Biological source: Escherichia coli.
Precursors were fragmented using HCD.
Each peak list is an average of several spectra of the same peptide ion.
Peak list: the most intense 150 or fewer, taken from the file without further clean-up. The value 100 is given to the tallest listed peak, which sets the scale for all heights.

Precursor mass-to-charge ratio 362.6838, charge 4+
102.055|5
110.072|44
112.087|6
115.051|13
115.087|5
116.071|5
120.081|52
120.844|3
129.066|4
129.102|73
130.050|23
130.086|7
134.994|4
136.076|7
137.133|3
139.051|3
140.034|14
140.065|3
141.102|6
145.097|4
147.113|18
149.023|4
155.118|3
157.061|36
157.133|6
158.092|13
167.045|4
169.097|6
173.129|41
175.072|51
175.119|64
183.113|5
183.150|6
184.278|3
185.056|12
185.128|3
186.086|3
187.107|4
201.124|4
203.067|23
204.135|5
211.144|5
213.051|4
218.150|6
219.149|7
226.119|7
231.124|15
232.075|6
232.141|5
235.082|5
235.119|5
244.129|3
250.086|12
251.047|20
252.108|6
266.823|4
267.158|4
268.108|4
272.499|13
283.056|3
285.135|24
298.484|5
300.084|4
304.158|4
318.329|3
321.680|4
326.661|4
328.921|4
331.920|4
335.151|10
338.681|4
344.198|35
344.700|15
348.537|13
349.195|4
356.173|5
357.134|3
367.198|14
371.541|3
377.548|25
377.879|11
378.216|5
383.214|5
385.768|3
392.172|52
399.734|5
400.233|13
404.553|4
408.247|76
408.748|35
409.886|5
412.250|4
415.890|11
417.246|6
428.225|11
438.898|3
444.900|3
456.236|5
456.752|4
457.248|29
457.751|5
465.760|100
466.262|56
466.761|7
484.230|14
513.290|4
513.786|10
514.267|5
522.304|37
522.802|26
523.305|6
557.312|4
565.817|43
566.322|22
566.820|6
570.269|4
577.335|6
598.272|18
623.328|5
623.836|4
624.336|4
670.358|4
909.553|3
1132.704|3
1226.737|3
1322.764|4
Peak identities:
| m/z | ion |
|---|---|
| 175.119 | y1 +R |
| 304.158 | y2 +E |
| 417.246 | y3 +L |
| 344.198 | y5²⁺ +NR |
| 408.247 | y6²⁺ +K |
| 272.499 | y6³⁺ |
| 465.760 | y7²⁺ +D |
| 522.304 | y8²⁺ +L |
| 348.537 | y8³⁺ |
| 565.817 | y9²⁺ +S |
| 377.548 | y9³⁺ |
| 623.328 | y10²⁺ +D |
| 415.890 | y10³⁺ |
| 444.900 | y11³⁺ +S |
| 203.067 | b2 +DS |
| 158.092 | y1-NH3 |
| 670.358 | y5-NH3 |
| 399.734 | y6-NH3²⁺ |
| 456.752 | y7-H2O²⁺ |
| 457.248 | y7-NH3²⁺ |
| 513.290 | y8-H2O²⁺ |
| 513.786 | y8-NH3²⁺ |
| 185.056 | b2-H2O |
| 300.084 | b3-H2O |
| 175.072 | a2 |
| 173.129 | SL-CO internal |
| 183.113 | SL-H2O internal |
| 201.124 | SL internal |
| 244.129 | DK internal |
| 514.267 | DKNR internal |
| 102.055 | imm. E |
| 112.087 | imm. R-NH3 |
| 344.700 | y5²⁺+i |
| 377.879 | y9³⁺+i |
| 378.216 | y9³⁺+2i |
| 408.748 | y6²⁺+i |
| 457.751 | y7-NH3²⁺+i |
| 466.262 | y7²⁺+i |
| 466.761 | y7²⁺+2i |
| 522.802 | y8²⁺+i |
| 523.305 | y8²⁺+2i |
| 566.322 | y9²⁺+i |
| 566.820 | y9²⁺+2i |
| 623.836 | y10²⁺+i |
| 624.336 | y10²⁺+2i |
First choice: DSDSLDKNRLER
Confidence in the match: 99%
Calculated mass: 1446.7063 Da; Share of listed intensity explained: 54%; Bond coverage: 10 of 11; From protein: Colicin I receptor (cirA, P17315); Protein positions: 263-274; Order not fixed by the main ion series: N8-R9